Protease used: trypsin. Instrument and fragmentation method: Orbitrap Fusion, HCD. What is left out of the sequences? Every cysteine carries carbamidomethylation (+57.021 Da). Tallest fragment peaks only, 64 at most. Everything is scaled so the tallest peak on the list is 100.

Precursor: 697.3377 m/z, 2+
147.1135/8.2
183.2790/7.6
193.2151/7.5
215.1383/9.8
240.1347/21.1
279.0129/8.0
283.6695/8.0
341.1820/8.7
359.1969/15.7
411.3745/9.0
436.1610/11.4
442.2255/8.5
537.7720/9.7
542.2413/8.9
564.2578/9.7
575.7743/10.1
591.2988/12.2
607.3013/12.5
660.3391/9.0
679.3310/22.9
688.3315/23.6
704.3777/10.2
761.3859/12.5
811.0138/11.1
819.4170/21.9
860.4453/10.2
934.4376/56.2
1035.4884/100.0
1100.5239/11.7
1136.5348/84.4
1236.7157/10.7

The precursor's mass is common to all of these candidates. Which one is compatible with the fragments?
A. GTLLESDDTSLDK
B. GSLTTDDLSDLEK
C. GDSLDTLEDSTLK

Answer: B

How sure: confident
Marked peaks:
mz,ion
147.11,y1
591.30,y5
704.38,y6
819.42,y7
934.44,y8
1035.49,y9
1136.53,y10
359.20,b4
240.13,b3-H2O
341.18,b4-H2O
442.23,b5-H2O
1100.52,b11-H2O
688.33,parent-H2O²⁺
215.14,int(LT)